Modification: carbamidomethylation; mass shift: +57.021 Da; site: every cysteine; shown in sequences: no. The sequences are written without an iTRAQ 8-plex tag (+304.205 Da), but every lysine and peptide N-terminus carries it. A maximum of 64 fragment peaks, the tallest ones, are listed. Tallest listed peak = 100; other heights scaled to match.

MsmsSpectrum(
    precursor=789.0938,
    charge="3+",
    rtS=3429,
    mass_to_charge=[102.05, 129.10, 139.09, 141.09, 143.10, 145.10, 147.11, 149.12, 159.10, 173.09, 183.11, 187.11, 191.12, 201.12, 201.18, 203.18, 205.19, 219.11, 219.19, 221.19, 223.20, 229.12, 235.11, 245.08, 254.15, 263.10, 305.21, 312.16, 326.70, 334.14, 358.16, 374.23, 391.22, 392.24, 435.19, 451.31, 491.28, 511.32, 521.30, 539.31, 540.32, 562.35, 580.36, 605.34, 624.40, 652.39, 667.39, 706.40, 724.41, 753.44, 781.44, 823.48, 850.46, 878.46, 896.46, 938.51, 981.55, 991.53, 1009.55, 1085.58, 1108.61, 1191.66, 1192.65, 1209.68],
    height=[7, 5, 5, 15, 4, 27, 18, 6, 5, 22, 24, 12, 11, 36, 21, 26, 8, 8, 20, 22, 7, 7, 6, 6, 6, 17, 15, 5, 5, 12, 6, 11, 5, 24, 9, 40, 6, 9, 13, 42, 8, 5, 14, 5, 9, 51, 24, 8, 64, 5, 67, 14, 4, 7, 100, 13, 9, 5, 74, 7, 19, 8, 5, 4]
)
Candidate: SFLEN(+0.98)LVTAFDVGSEK
ID confidence: 99%
Close rivals: n/a
PTMs: deamidation on N5
Mass error: -3.3 ppm
Share of listed intensity explained: 77%
Backbone bonds with an ion: 14 of 15
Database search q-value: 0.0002
Protein match: Collagen alpha-1(XIV) chain (COL14A1, A0A452FPV4)
Position in protein: 179-194
Species: Capra hircus
Annotated peaks: 451.31 -> y(1); 580.36 -> y(2); 667.39 -> y(3); 724.41 -> y(4); 823.48 -> y(5); 938.51 -> y(6); 1085.58 -> y(7); 392.24 -> b(1); 539.31 -> b(2); 652.39 -> b(3); 781.44 -> b(4); 896.46 -> b(5); 1009.55 -> b(6); 1108.61 -> b(7); 562.35 -> y(2)-H2O; 706.40 -> y(4)-H2O; 521.30 -> b(2)-H2O; 878.46 -> b(5)-H2O; 991.53 -> b(6)-H2O; 511.32 -> a(2); 624.40 -> a(3); 753.44 -> a(4); 981.55 -> a(6); 145.10 -> TA-CO internal; 173.09 -> TA internal; 183.11 -> VT-H2O internal; 191.12 -> AF-CO internal; 201.12 -> VT internal; 219.11 -> AF internal; 229.12 -> N(+0.98)L internal; 235.11 -> FD-CO internal; 245.08 -> EN(+0.98) internal; 263.10 -> FD internal; 334.14 -> AFD internal; 435.19 -> TAFD internal; 102.05 -> Imm-E; 305.21 -> whole tag

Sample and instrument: Taxonomy: Capra hircus. Recorded for this sample: strain: Anhui white goat; material: ovary; itraq mix: prepubertal and pubertal ovaries. enzyme=trypsin. What were the spectra measured on? Q Exactive HF.